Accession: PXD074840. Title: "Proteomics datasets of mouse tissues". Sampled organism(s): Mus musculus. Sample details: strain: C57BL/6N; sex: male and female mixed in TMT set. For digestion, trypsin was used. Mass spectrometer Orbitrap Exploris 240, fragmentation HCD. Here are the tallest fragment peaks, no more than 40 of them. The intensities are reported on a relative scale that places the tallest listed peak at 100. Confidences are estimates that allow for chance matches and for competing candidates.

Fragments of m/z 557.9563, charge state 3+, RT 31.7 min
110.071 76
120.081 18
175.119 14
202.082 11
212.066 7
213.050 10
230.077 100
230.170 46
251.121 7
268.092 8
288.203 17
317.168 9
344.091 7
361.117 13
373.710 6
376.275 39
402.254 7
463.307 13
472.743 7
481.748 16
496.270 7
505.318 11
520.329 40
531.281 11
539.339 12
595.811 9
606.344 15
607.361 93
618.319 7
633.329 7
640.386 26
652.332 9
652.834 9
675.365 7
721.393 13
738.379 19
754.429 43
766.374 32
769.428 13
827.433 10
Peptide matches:
  (tmt)-ATFGC(cam)HETYK(tmt) (prob. 99%)
PTMs: a TMT 6/10/11-plex tag on the N-terminus, carbamidomethylation on C5 and a TMT 6/10/11-plex tag on K10 | Chemical formula: C69[13C]8H116N16[15N]2O21S | Theoretical neutral mass: 1670.8492 Da | Precursor error: -1.3 ppm | Cleavages seen: 7 of 9 | Measured neutral mass: 1670.847 Da | Order taken from the database: A1-T2, F3-G4
Interpreted peaks: imm H at 110.071, imm F at 120.081, tag ion at 230.170, y1 at 376.275, b2 at 402.254, y2 at 539.339, b4 at 606.344, y3 at 640.386, a5 at 738.379, b5 at 766.374, y4 at 769.428